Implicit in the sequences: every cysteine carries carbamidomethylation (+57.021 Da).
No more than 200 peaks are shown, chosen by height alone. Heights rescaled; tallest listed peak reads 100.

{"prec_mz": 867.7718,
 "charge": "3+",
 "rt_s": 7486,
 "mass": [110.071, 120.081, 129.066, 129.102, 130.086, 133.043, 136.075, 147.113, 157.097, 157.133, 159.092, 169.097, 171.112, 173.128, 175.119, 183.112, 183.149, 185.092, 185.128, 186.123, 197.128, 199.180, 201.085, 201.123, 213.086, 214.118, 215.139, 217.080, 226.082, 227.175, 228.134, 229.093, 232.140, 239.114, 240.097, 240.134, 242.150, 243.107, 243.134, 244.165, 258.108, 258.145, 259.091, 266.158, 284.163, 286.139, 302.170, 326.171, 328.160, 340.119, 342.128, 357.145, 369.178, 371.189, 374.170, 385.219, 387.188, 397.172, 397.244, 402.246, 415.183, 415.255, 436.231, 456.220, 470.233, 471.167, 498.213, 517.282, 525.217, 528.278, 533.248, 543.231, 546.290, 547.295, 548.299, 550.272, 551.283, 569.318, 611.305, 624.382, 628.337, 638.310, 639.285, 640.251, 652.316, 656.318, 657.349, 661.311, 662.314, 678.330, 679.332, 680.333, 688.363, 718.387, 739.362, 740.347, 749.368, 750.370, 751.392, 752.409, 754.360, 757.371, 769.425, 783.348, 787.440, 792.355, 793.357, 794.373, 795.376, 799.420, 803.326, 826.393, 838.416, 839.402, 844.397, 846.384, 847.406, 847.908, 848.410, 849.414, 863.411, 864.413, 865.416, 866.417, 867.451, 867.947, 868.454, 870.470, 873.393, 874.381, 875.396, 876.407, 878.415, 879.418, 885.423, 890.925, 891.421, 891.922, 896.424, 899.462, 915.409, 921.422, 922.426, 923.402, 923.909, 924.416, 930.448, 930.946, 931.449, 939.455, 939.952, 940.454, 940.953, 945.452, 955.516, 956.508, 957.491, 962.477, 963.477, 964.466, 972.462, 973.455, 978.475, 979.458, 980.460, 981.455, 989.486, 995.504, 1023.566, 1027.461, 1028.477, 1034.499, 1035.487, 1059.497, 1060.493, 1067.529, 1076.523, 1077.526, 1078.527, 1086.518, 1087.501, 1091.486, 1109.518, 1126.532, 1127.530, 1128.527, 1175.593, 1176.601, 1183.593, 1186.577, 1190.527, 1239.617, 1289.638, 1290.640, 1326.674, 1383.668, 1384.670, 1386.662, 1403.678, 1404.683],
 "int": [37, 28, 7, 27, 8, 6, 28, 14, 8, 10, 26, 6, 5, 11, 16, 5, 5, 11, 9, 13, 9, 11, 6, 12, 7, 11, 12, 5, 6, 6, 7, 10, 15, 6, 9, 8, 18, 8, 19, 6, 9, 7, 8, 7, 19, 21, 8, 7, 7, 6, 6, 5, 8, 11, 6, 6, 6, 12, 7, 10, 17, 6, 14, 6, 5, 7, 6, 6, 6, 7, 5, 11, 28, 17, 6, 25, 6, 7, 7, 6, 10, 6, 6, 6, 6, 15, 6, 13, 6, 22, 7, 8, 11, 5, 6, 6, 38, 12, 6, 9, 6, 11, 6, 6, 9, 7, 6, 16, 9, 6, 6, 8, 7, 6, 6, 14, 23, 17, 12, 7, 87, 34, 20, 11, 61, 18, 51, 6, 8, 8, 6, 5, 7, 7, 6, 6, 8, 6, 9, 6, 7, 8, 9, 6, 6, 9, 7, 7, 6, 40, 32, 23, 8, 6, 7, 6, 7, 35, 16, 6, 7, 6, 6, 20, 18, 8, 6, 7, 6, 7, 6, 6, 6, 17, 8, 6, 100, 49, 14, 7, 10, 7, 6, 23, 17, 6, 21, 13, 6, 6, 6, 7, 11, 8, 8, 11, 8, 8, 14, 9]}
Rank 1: GDLEQLTSLLQNNVNVNAQNGFGR, probability 0.99
Molecular formula: C109H177N35O39; Calculated mass: 2600.2943 Da; Precursor error: -0.3 ppm; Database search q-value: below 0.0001; Protein: Cyclin-dependent kinase 4 inhibitor C (Cdkn2c, Q60772); Taxon: Mus musculus; Precursor neutral mass: 2600.294 Da; Residues the ladder does not order: G1-L3, Q5-L6, L10-Q11, G21-F22
Peak annotations:
mz,ion
175.119,y1
232.140,y2
436.231,y4
550.272,y5
678.330,y6
749.368,y7
863.411,y8
962.477,y9
1076.523,y10
1175.593,y11
1289.638,y12
1403.678,y13
286.139,b3
415.183,b4
656.318,b6
757.371,b7
844.397,b8
957.491,b9
533.248,y5-NH3
661.311,y6-NH3
846.384,y8-NH3
945.452,y9-NH3
1059.497,y10-NH3
1386.662,y13-NH3
397.172,b4-H2O
638.310,b6-H2O
739.362,b7-H2O
740.347,b7-NH3
826.393,b8-H2O
258.145,a3
387.188,a4
173.128,SL-CO internal
183.112,SL-H2O internal
186.123,NV-CO internal
197.128,LT-H2O internal
199.180,LL-CO internal
201.123,SL internal
214.118,NV internal
215.139,LT internal
227.175,LL internal
229.093,NN internal
240.097,EQ-H2O internal
242.150,QL internal
243.107,QN internal
243.134,LE internal
258.108,EQ internal
302.170,LTS internal
328.160,NNV internal
415.255,LTSL internal
456.220,QNNV internal
470.233,LQNN internal
120.081,immonium F
662.314,y6-NH3 iso1
679.332,y6 iso1
750.370,y7 iso1
864.413,y8 iso1
865.416,y8 iso2
866.417,y8 iso3
963.477,y9 iso1
1060.493,y10-NH3 iso1
1077.526,y10 iso1
1078.527,y10 iso2
1176.601,y11 iso1
1290.640,y12 iso1
1404.683,y13 iso1

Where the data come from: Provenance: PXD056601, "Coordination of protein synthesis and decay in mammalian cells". The sample originates from Mus musculus. Enzyme used for proteolysis: trypsin. These are HCD spectra acquired on Orbitrap Exploris 480.